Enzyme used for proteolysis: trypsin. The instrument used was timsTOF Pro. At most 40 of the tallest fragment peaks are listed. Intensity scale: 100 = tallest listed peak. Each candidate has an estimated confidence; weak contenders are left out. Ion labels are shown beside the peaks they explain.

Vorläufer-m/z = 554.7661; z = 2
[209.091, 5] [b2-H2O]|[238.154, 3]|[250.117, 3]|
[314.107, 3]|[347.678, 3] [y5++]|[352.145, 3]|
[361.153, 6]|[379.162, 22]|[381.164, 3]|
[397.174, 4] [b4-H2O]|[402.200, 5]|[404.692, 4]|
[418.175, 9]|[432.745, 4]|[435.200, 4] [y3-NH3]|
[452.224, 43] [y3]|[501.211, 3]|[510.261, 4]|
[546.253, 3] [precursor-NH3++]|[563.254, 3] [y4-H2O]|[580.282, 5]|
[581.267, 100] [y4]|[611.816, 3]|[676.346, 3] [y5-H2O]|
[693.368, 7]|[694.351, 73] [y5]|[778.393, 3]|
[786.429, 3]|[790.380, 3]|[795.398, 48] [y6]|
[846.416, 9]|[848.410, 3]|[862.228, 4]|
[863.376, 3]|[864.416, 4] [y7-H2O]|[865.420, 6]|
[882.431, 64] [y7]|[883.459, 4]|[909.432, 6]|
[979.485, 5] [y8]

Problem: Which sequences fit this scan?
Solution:
* EPSTLEYNR (near certain, 99%)

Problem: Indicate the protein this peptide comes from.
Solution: Complement component C9 (c9, A0A6P6K562, Carassius auratus), residues 190 to 198; number of other genes with the same peptide: 8.

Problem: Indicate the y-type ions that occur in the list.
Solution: y3, y4, y5, y6, y7 and y8.

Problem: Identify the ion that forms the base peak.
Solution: The peak at m/z 581.267 is assigned to y4, which represents the last 4 residues (EYNR), charge 1+.